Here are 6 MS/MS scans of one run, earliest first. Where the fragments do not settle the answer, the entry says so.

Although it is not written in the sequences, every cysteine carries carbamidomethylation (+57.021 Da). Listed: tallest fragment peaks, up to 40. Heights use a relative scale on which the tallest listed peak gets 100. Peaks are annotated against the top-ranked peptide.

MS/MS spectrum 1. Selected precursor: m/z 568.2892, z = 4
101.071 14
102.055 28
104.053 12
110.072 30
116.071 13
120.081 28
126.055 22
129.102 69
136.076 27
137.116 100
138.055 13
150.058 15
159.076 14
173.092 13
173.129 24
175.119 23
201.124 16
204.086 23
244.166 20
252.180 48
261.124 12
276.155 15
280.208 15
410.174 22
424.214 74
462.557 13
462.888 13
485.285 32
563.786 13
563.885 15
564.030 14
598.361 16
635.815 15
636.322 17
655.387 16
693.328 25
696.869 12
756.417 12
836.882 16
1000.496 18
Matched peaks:
y1: 175.119
y9^2: 635.815
y9^3: 424.214
y10^2: 693.328
y10^3: 462.557
y13^2: 836.882
b4: 485.285
b5: 598.361
b6: 655.387
b9: 1000.496
b2-H2O: 252.180
precursor-H2O^4: 563.786
precursor-NH3^4: 564.030
int GT: 159.076
int SI-CO: 173.129
int SI: 201.124
immonium Q: 101.071
immonium E: 102.055
immonium F: 120.081
immonium Y: 136.076
y10^3 13C: 462.888
y9^2 13C: 636.322
Match: RLQSIGTEN(deam)TEENRRFYR (confidence 0.90)

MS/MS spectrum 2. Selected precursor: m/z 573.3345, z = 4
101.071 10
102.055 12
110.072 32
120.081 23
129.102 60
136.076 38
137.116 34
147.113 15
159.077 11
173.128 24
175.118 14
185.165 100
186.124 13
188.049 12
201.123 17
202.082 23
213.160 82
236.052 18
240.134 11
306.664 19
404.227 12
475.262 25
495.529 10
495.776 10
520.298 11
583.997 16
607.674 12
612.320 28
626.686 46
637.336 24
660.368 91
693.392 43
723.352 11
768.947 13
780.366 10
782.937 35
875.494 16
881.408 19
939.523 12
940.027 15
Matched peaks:
y1: 175.118
y4: 404.227
y5: 475.262
y6: 612.320
y6^2: 306.664
y16^2: 782.937
y18^2: 875.494
y18^3: 583.997
y19^3: 607.674
y20^2: 939.523
y20^3: 626.686
y21^3: 660.368
y21^4: 495.529
y22^3: 693.392
y22^4: 520.298
b2: 213.160
a2: 185.165
int TG: 159.077
int VT-CO: 173.128
int GK: 186.124
int VT: 201.123
immonium Q: 101.071
immonium H: 110.072
y21^4 13C: 495.776
y20^2 13C: 940.027
Match: VLVTGAGKGIGRGTVQALHATGAR (confidence 0.90)

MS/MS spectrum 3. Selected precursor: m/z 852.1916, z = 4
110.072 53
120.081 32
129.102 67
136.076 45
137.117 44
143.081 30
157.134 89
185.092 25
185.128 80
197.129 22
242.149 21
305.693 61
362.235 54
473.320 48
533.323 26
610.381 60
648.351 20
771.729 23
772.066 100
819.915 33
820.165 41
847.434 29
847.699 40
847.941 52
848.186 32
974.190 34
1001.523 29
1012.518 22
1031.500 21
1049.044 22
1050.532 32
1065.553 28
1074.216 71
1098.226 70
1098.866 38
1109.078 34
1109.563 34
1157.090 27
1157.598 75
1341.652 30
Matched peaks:
y4: 473.320
y5: 610.381
y5^2: 305.693
y6^2: 362.235
y18^2: 1049.044
y26^3: 1050.532
y27^3: 1074.216
b2: 185.128
b23^2: 1341.652
y1-H2O: 129.102
a2: 157.134
precursor-H2O^4: 847.434
int AA: 143.081
immonium H: 110.072
immonium F: 120.081
immonium Y: 136.076
Match: LAADDFRVKYETELAMRQSVENDIHGLRK via the M+1 peak (confidence 0.60)

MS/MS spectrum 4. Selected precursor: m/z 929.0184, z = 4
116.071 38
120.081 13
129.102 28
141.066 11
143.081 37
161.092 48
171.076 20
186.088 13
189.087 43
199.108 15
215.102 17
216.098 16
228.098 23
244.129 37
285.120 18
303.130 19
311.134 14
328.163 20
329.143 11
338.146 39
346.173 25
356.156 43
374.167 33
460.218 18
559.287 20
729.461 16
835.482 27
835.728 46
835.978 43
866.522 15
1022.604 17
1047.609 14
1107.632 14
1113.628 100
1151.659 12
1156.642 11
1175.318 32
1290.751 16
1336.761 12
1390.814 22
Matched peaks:
y7: 729.461
y8: 866.522
y10: 1022.604
y11: 1151.659
y13: 1336.761
y24^2: 1290.751
y26^2: 1390.814
y29^3: 1047.609
y31^3: 1113.628
y34^3: 1175.318
b2: 189.087
b4: 303.130
b5: 374.167
y1-H2O: 129.102
b2-H2O: 171.076
b3-H2O: 228.098
b4-H2O: 285.120
b5-H2O: 356.156
a2: 161.092
a5: 346.173
int GGA: 186.088
int PT: 199.108
int TGG: 216.098
int DK: 244.129
int PTFN: 460.218
int PTFNV: 559.287
immonium F: 120.081
Match: STGGAPTFNVTVTKTDKTLVLLMGKEGVHGGLINKK via the M+1 peak (confidence 0.80); or STGGAPTFN(deam)VTVTKTDKTLVLLMGKEGVHGGLINKK (confidence 0.10)

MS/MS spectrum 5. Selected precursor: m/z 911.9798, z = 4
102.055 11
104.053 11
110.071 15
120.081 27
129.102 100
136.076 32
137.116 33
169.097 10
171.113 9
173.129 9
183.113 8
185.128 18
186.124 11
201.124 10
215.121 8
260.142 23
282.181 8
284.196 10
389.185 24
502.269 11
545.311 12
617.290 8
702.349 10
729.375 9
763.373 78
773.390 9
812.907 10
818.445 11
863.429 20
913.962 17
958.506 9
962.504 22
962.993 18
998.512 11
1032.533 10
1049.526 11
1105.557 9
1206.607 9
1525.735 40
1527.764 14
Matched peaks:
y7: 818.445
y13: 1525.735
y13^2: 763.373
y14^2: 812.907
y15^2: 863.429
y17^2: 962.504
y20^2: 1105.557
b2: 260.142
b3: 389.185
b4: 502.269
b6: 702.349
b7: 773.390
b9: 1049.526
y1-H2O: 129.102
y28-NH3^2: 1527.764
int PA: 169.097
int LG: 171.113
int TV-CO: 173.129
int TV-H2O: 183.113
int IA: 185.128
int GK: 186.124
int TV: 201.124
immonium E: 102.055
immonium M: 104.053
immonium F: 120.081
immonium Y: 136.076
Match: MKEIAEAYLGKTVTNAVVTVPAYFNDSQRQATK via the M+1 peak (confidence 0.90)

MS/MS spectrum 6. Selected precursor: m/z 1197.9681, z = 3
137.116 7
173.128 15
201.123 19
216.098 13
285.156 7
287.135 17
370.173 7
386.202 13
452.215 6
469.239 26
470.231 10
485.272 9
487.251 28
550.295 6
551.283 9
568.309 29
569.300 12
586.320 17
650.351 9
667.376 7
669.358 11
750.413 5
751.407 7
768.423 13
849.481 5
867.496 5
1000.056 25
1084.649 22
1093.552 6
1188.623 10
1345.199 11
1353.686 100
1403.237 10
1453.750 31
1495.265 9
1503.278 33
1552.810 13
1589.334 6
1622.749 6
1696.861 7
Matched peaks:
y11: 1084.649
y19^2: 1000.056
y25^2: 1353.686
y26^2: 1403.237
y27^2: 1453.750
y28^2: 1503.278
y29^2: 1552.810
b2: 201.123
b5: 487.251
b6: 586.320
y25-NH3^2: 1345.199
b5-H2O: 469.239
b5-NH3: 470.231
b6-H2O: 568.309
b6-NH3: 569.300
b7-H2O: 667.376
b8-H2O: 768.423
b9-H2O: 867.496
a2: 173.128
int TN: 216.098
int NAV: 285.156
int TNA: 287.135
int VTNA: 386.202
Match: TVTNAVVTVPAYFNDSQRQATKDAGTIAGLNVLR via the M+1 peak (confidence 0.60)

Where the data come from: Sample from Homo sapiens. Conditions of this sample: strain: MCF-7; material: cell lysate; method: SILAC, Q Exactive; silac pair: MCF-7 vs MCF-7 control. Peptides were generated by digestion with trypsin. Fragmentation | HCD.